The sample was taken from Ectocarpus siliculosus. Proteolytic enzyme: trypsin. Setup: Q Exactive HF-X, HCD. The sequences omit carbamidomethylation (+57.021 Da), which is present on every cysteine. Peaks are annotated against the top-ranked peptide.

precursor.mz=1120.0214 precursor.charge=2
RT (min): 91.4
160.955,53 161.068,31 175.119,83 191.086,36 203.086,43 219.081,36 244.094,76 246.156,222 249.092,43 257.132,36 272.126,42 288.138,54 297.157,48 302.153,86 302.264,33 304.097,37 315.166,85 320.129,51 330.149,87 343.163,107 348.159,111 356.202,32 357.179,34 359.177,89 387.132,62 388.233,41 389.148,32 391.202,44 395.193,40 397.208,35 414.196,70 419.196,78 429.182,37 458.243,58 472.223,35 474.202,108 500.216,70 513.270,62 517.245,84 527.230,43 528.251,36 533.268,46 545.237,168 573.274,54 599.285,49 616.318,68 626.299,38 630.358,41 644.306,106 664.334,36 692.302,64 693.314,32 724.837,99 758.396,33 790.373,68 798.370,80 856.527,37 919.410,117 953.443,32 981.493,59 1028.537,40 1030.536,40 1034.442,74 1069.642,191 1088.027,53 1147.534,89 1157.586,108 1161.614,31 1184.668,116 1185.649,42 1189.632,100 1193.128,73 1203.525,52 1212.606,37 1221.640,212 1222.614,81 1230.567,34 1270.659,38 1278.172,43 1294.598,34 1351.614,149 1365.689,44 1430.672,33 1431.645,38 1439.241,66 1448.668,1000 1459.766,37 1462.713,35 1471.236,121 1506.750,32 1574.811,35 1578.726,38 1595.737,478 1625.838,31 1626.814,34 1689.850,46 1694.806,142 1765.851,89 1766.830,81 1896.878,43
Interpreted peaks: 175.119 (y1), 203.086 (internal MA), 244.094 (b3), 246.156 (y2), 272.126 (internal DGV), 288.138 (internal GVM), 302.153 (internal VMA), 315.166 (a4), 343.163 (b4), 359.177 (internal GVMA), 474.202 (b5), 517.245 (a6), 527.230 (b6-H2O), 533.268 (y5), 545.237 (b6), 616.318 (a7), 626.299 (b7-H2O), 644.306 (b7), 724.837 (y13(2+)), 790.373 (y7), 798.370 (y14(2+)), 919.410 (y8), 1034.442 (y9), 1147.534 (y10), 1294.598 (y11), 1351.614 (y12), 1430.672 (y13-H2O), 1448.668 (y13), 1578.726 (y14-NH3), 1595.737 (y14), 1694.806 (y15), 1765.851 (y16), 1896.878 (y17)
Rank 1: ADGVMAVFPGFLDEQETADAR (prob. 99%)
Chemical formula: C97H147N25O34S
Monoisotopic mass: 2238.0263 Da
Error: +0.9 ppm
Intensity explained: 52%
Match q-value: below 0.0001
Species: Ectocarpus siliculosus